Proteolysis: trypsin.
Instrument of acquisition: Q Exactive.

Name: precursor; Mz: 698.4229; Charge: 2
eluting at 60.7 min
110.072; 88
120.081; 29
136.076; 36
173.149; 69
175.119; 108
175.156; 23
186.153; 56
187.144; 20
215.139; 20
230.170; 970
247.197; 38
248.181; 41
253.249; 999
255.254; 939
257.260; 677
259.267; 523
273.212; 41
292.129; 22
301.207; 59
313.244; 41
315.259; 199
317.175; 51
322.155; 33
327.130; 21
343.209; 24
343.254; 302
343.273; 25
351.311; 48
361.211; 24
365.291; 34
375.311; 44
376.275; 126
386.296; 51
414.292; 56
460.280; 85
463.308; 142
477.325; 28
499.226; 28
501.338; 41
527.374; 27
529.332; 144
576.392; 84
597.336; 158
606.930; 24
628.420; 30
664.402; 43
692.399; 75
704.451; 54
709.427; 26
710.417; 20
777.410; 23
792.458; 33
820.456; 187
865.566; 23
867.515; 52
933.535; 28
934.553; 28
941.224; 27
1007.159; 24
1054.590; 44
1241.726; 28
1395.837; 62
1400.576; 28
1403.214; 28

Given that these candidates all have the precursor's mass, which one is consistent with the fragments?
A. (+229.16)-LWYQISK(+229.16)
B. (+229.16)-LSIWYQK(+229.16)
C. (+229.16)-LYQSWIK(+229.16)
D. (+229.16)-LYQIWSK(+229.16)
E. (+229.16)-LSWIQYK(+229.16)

Best fit: A
Matched b and y ion counts: 10 for A, 2 for B, 2 for C, 4 for D and 2 for E.

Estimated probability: 99%
Fragment assignments: 230.17 intact tag, 343.25 b1, 315.26 a1, 820.46 b4, 529.33 b2, 463.31 y2, 376.28 y1, 576.39 y3, 692.40 b3, 1395.84 precursor, 704.45 y4, 867.52 y5, 664.40 a3, 501.34 a2, 136.08 imm. Y, 792.46 a4, 933.54 b5